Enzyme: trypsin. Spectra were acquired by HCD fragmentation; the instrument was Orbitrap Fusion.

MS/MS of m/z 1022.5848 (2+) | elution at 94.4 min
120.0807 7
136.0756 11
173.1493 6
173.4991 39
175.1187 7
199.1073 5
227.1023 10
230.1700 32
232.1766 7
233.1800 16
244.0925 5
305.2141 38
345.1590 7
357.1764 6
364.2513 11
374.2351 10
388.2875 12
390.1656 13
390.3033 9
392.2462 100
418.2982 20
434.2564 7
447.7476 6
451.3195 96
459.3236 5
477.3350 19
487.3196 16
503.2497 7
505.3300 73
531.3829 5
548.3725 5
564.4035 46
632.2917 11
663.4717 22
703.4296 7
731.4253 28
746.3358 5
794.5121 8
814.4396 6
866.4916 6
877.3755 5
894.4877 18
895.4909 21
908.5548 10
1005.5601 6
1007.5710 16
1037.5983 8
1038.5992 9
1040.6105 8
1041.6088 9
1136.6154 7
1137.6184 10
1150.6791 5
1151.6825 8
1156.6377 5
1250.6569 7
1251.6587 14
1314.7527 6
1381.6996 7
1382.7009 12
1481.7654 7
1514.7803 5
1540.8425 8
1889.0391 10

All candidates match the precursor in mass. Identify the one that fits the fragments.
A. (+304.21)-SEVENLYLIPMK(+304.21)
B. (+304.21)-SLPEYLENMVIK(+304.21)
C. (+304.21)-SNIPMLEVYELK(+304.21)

Answer: B
Counting the matched b and y ions gives 2 for A, 15 for B and 3 for C.

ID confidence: 99%
What each peak is:
ion	m/z
b1	392.2462
y1	451.3195
b2	505.3300
y2	564.4035
tag ion	305.2141
b4	731.4253
y3	663.4717
a2	477.3350
b5	894.4877
b2-H2O	487.3196
b6	1007.5710
internal-PEY	390.1656
Y immonium	136.0756
a1	364.2513
internal-PEYLE	632.2917
b7 M+1	1137.6184
internal-PE	227.1023
y5	908.5548
y6 M+1	1038.5992
y6	1037.5983
y4	794.5121
a4	703.4296
b7	1136.6154
b8	1250.6569
internal-NMV	345.1590
b9	1381.6996
internal-LPEY	503.2497
a5	866.4916
internal-LEN	357.1764
internal-PE-CO	199.1073
internal-PEYLEN	746.3358
internal-EN	244.0925
y7	1150.6791